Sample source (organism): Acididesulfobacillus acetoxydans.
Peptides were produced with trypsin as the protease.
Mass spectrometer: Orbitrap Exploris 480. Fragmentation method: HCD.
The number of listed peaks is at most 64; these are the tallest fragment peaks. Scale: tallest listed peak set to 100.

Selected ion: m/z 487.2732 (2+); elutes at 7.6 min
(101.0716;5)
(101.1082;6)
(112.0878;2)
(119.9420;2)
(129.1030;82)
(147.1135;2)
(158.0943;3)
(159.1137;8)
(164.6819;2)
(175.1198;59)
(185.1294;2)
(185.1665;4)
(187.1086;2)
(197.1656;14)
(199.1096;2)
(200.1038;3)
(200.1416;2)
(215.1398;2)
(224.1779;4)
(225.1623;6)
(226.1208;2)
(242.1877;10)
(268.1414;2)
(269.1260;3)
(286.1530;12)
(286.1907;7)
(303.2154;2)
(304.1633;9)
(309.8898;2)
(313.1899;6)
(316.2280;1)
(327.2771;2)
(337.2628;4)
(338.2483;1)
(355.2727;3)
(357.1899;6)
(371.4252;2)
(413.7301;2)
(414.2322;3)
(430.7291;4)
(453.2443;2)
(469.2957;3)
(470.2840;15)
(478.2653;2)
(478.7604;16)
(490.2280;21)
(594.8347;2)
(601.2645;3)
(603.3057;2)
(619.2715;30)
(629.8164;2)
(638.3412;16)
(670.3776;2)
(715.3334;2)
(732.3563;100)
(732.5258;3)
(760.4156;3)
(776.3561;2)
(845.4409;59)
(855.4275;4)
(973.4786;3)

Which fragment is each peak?
y1 +R: 175.1198
y2 +E: 304.1633
y4 +GE: 490.2280
y5 +E: 619.2715
y6 +L: 732.3563
y7 +L: 845.4409
b2 +KL: 242.1877
b3 +L: 355.2727
b6 +EGE: 670.3776
y1-NH3: 158.0943
y2-H2O: 286.1530
y5-H2O: 601.2645
y6-NH3: 715.3334
b2-H2O: 224.1779
b2-NH3: 225.1623
b3-H2O: 337.2628
b3-NH3: 338.2483
a1: 101.1082
a3: 327.2771
p-H2O++: 478.2653
p-NH3++: 478.7604
imm R-NH3: 112.0878

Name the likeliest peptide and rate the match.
{"KLLEGEER": 0.99}

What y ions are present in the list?
y1, y2, y4, y5, y6 and y7.

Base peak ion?
For m/z 732.3563, the assignment is y6: the last 6 residues (LEGEER), charge 1+.

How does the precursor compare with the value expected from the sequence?
m/z calculated: 487.2693. Resulting error: +8.0 ppm.

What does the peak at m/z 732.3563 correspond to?
Assignment for m/z 732.3563: y6, i.e. the last 6 residues (LEGEER), charge 1+.